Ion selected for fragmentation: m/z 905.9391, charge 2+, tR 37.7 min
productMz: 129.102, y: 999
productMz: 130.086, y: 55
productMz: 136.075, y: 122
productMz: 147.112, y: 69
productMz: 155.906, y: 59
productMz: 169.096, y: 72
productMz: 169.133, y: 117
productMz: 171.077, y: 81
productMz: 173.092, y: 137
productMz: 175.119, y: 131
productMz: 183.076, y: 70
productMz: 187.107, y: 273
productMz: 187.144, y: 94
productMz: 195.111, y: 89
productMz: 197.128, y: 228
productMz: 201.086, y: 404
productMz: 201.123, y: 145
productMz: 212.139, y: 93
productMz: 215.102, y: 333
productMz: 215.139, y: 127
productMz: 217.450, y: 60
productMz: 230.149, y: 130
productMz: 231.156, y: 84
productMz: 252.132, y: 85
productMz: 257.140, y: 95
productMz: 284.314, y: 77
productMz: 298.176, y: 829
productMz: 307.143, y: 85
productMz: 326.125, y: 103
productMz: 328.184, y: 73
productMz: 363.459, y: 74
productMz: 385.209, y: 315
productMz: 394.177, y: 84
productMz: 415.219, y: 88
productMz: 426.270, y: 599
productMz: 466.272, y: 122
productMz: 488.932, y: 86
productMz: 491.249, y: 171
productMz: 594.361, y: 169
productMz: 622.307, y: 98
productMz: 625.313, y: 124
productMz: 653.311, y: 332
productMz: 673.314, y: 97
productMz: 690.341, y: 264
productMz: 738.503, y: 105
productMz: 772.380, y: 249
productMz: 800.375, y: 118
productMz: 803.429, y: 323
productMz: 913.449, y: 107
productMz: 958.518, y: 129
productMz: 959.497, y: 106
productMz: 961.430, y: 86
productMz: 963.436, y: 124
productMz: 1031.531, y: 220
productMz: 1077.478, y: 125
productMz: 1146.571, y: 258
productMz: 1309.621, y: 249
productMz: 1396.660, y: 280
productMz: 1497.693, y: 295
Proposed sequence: AEITSYDDLIQAGSEAK, very high
Mods: none
Monoisotopic mass: 1809.8632 Da
Precursor error: +0.2 ppm
Bonds covered: 10 of 16
Protein: Ribosome-binding ATPase YchF (ychF, E6MF12)
Organism: Pseudoramibacter alactolyticus
Residues the ladder does not order: A1-E2, D8-L9, Q11-A12, G13-A16
Labelled peaks: y1 (147.11), y5 (491.25), y7 (690.34), y8 (803.43), y10 (1031.53), y11 (1146.57), y12 (1309.62), y13 (1396.66), y14 (1497.69), b2 (201.09), b4 (415.22), y1-H2O (129.10), y1-NH3 (130.09), y2-NH3 (201.12), y7-NH3 (673.31), b2-H2O (183.08), a2 (173.09), int LIQA (426.27), Imm-Y (136.08)

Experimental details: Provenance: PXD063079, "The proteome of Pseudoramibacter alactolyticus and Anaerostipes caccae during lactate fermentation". The study's record names Anaerostipes caccae and Pseudoramibacter alactolyticus. Sample conditions: material: cells; time: mid-exponential phase. Protease: trypsin. Measured on Q Exactive (HCD).